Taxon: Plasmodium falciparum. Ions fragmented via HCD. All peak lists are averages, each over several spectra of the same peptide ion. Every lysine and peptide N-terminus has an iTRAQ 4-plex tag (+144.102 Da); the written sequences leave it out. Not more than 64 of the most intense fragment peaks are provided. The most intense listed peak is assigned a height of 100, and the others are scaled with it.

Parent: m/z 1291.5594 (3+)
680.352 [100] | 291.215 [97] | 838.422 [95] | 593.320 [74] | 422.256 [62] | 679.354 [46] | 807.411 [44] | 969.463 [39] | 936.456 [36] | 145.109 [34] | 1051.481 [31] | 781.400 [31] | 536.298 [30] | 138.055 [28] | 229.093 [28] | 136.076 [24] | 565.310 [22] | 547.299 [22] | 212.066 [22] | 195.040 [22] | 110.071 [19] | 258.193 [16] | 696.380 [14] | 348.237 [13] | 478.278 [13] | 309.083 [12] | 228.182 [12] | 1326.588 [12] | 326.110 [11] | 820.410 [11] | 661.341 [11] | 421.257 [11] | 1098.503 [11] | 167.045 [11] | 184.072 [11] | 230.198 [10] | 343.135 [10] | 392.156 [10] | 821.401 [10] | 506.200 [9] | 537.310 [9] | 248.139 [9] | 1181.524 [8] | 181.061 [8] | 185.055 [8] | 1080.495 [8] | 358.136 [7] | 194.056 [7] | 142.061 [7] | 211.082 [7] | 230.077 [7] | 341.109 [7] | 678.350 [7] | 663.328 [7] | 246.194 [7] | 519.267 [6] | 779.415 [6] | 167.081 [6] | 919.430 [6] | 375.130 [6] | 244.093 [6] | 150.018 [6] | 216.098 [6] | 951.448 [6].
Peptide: LYGSNQEDETSTNNNMNNNYVNNEMGTSGNMK (confident, 99%)
Modified residues: only the fixed ones
Molecular formula: C149[13C]6H242N46[15N]2O62S3
Share of listed intensity explained: 79%
Bonds covered: 18 of 31
Residues the ladder does not order: E9-V21
Assignments: y(1) +K 291.215, y(2) +M 422.256, y(3) +N 536.298, y(4) +G 593.320, y(5) +S 680.352, y(6) +T 781.400, y(7) +G 838.422, y(8) +M 969.463, y(9) +E 1098.503, y(11) +NN 1326.588, b(1) +L 258.193, b(2) +Y 421.257, b(3) +G 478.278, b(4) +S 565.310, b(5) +N 679.354, b(6) +Q 807.411, b(7) +E 936.456, b(8) +D 1051.481, y(3)-NH3 519.267, y(5)-NH3 663.328, y(7)-H2O 820.410, y(7)-NH3 821.401, y(8)-H2O 951.448, y(9)-H2O 1080.495, b(4)-H2O 547.299, b(5)-H2O 661.341, b(7)-NH3 919.430, a(1) 230.198, a(4) 537.310, a(6) 779.415, internal TN 216.098, internal NN 229.093, internal NE 244.093, internal NNN 343.135, internal NNE 358.136, internal NEM 375.130, internal NNY 392.156, internal NNNY 506.200, Imm-Y 136.076, whole tag 145.109